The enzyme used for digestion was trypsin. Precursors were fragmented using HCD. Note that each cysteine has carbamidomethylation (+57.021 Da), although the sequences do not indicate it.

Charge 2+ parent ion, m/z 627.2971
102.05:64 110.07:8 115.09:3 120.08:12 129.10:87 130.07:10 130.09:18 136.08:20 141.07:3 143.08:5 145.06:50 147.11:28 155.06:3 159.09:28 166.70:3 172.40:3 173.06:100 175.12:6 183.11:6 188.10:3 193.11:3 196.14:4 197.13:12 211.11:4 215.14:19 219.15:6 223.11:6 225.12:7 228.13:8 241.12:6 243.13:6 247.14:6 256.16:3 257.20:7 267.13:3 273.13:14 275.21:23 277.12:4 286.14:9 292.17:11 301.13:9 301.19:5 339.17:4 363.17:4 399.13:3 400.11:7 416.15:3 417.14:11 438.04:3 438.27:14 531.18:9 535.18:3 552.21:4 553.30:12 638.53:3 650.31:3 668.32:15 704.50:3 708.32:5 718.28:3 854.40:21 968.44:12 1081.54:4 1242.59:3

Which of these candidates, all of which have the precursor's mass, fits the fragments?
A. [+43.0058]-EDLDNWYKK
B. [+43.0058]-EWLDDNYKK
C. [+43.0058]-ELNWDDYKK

[+43.0058]-ELNWDDYKK, option C. b and y ions matched in the spectrum: 5 for A, 5 for B and 10 for C.

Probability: 0.99
Peak annotations:
102.05	immonium E
129.10	y1-H2O
130.09	y1-NH3
136.08	immonium Y
145.06	a1
147.11	y1
159.09	immonium W
173.06	b1
228.13	internal LN
257.20	y2-H2O
273.13	internal NW-CO
275.21	y2
286.14	b2
292.17	internal YK
301.13	internal NW
416.15	internal NWD
417.14	internal WDD
438.27	y3
531.18	internal NWDD
553.30	y4
650.31	y5-H2O
668.32	y5
854.40	y6
968.44	y7
1081.54	y8